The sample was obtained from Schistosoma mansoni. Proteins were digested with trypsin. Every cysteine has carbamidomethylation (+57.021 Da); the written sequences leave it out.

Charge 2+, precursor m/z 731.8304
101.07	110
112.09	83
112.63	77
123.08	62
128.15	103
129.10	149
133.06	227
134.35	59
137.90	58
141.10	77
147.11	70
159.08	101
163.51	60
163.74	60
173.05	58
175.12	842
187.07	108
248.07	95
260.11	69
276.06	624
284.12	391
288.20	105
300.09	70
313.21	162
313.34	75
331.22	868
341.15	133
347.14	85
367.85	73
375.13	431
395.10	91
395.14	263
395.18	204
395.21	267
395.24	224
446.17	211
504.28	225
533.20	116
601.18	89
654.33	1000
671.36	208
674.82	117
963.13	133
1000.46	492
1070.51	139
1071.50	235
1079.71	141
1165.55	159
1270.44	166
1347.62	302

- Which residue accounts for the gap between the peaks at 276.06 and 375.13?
  Observed difference: 99.07. Matching residue: valine (V). Residue mass: 99.07.

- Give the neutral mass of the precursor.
  By the relation M = (m/z − 1.00728) × 2, M is 1461.646 Da.

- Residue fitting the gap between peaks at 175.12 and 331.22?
  Gap 156.10: arginine (R), residue mass 156.10.

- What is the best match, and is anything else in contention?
  1. DCVASCVPQDRR - firm

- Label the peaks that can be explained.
  175.12 [y1], 331.22 [y2], 671.36 [y5], 1347.62 [y11], 276.06 [b2], 375.13 [b3], 446.17 [b4], 533.20 [b5], 313.21 [y2-H2O], 654.33 [y5-NH3], 1000.46 [y8-NH3], 1070.51 [y9-H2O], 1071.50 [y9-NH3], 248.07 [a2], 347.14 [a3], 159.08 [internal AS], 260.11 [internal CV], 341.15 [internal PQD], 101.07 [immonium Q], 112.09 [immonium R-NH3]

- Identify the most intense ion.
  That's y5-NH3 at m/z 654.33, in other words the last 5 residues (PQDRR), charge 1+ after loss of ammonia.

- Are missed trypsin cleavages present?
  1 left uncut: after R11.